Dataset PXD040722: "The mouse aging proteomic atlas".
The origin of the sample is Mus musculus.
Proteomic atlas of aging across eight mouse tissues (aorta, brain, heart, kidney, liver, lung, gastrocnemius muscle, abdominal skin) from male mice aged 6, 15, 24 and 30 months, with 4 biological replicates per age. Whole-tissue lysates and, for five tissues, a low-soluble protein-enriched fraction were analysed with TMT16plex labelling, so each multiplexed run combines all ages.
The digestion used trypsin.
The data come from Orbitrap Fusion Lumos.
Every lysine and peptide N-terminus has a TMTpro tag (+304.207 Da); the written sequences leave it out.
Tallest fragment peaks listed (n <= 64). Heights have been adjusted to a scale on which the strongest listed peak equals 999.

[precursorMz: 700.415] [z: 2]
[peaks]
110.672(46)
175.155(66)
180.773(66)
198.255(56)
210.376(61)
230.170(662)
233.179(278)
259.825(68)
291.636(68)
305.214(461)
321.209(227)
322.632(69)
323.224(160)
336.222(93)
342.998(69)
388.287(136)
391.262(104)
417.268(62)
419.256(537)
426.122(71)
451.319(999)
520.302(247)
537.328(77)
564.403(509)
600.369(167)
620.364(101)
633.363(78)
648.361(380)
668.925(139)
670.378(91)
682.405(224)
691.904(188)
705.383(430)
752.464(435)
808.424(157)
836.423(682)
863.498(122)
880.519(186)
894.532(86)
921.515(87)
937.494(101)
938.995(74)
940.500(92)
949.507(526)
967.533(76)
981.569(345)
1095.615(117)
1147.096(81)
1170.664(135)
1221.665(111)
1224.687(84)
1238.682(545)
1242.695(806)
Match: NTQGMLK - almost certain
Modified residues: only the fixed ones
Molecular formula: C48[13C]14H108N12[15N]4O17S
Monoisotopic mass: 1398.8150 Da
Share of listed intensity explained: 55%
Backbone bonds with an ion: 6 of 6
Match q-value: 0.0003
Protein: Myosin-4 (Myh4, Q5SX39)
Order taken from the database: none
Peaks accounted for:
ion	m/z
intact tag	305.214
a1	391.262
b1	419.256
y1	451.319
b2	520.302
y2	564.403
a3	620.364
b3	648.361
prec-NH3++	691.904
b4	705.383
y4	752.464
a5	808.424
b5	836.423
y5-NH3	863.498
y5	880.519
a6	921.515
b6	949.507
y6	981.569